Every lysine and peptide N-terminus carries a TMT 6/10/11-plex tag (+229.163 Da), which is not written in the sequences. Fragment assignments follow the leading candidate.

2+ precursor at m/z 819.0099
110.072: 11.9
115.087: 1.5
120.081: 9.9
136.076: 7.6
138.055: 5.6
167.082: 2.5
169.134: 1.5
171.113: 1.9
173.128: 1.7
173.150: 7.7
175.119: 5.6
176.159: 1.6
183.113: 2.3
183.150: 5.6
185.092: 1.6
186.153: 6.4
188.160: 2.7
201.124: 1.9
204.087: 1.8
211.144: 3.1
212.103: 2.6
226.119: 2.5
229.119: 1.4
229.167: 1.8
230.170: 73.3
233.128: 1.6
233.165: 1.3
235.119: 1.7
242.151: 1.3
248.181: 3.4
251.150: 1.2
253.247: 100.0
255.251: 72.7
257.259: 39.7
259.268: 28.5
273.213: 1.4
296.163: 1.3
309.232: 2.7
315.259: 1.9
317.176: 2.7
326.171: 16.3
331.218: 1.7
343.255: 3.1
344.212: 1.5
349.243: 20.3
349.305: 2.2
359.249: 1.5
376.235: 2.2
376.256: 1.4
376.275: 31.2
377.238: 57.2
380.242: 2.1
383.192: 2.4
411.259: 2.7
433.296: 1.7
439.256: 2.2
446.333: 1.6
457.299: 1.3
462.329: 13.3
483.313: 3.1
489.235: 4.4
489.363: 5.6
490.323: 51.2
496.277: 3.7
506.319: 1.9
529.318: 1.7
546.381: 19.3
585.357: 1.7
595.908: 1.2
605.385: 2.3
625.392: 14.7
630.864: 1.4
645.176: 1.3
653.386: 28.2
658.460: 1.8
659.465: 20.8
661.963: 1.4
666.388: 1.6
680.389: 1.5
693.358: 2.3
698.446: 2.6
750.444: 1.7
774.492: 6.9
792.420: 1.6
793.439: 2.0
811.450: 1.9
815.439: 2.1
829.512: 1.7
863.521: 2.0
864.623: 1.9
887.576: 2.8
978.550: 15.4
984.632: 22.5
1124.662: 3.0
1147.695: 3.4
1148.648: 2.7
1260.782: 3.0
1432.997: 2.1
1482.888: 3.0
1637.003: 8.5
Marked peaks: 376.275: y1 +K, 489.363: y2 +I, 546.381: y3 +G, 659.465: y4 +I, 774.492: y5 +D, 887.576: y6 +L, 984.632: y7 +P, 1147.695: y8 +Y, 1260.782: y9 +L, 377.238: b1 +F, 490.323: b2 +L, 653.386: b3 +Y, 750.444: b4 +P, 863.521: b5 +L, 978.550: b6 +D, 1148.648: b8 +IG, 359.249: y1-NH3, 349.243: a1, 462.329: a2, 625.392: a3, 1637.003: precursor, 326.171: int. PLD, 439.256: int. PLDI, 489.235: int. YPLD, 496.277: int. PLDIG, 120.081: immonium F, 136.076: immonium Y, 230.170: whole tag
Possible peptides:
- FLYPLDIGIK - firm
Modified residues: only the fixed ones
Elemental formula: C75[13C]8H131N13[15N]2O18
Monoisotopic mass: 1636.0006 Da
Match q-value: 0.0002
Residues whose order the peaks leave open: none

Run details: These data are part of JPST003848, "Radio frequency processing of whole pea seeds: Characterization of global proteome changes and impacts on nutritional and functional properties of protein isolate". The material is from Lathyrus oleraceus subsp. oleraceus. The protease here was trypsin. Data acquired on Q Exactive.